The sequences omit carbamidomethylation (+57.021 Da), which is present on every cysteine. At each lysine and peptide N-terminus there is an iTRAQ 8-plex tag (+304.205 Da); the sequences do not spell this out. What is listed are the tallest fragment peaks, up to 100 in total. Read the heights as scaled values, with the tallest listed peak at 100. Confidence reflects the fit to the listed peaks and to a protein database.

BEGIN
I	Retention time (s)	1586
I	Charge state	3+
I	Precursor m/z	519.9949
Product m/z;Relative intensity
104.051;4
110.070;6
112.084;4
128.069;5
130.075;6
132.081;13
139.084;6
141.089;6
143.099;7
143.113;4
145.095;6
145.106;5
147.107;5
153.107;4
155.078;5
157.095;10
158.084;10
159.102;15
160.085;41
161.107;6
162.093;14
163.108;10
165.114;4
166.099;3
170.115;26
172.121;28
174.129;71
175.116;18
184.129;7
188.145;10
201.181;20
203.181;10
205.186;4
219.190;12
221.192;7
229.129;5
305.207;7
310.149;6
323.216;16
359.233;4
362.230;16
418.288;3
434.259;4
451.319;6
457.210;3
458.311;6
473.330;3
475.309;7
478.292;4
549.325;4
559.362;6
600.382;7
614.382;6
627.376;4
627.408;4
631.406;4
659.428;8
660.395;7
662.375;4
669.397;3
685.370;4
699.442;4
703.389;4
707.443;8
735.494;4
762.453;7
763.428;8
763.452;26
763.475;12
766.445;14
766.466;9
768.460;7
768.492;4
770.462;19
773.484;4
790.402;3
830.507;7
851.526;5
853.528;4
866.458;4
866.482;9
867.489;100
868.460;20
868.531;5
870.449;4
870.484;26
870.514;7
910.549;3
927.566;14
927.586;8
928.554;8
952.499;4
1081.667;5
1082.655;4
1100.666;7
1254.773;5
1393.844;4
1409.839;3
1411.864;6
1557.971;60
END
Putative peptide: GIRPGLTTVLAR
Est. probability: 0.90
Also possible: nothing close
Elemental formula: C62[13C]7H124N21[15N]O18
Error: -2.6 ppm
Cleavages seen: 10 of 11
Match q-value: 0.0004
Source protein: DnaJ homolog subfamily C member 11 (Dnajc11, Q5U458)
Position in protein: 249-260
Taxon: Mus musculus
Measured neutral mass: 1556.963 Da
Stretches of unproven order: L10-A11
Peak annotations: y1 at 175.12; y2-NH3 at 229.13; y3 at 359.23; b1 at 362.23; y4 at 458.31; b2 at 475.31; y5 at 559.36; b9^2+ at 600.38; b3-NH3 at 614.38; b3 at 631.41; y6 at 660.40; b5-NH3 at 768.46; y7 at 773.48; y8 at 830.51; y9-NH3 at 910.55; y9 at 927.57; b8-H2O at 1082.66; b8 at 1100.67; prec at 1557.97

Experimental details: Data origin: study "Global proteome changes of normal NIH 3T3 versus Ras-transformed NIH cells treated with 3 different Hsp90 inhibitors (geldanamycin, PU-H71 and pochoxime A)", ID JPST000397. The analysed material came from Mus musculus. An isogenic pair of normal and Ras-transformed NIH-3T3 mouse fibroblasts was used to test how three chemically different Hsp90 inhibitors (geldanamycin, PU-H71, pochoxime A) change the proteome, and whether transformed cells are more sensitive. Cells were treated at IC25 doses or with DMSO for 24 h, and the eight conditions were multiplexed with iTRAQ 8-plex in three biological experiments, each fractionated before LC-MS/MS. Peptides were generated by digestion with trypsin. Instrument | TripleTOF 5600.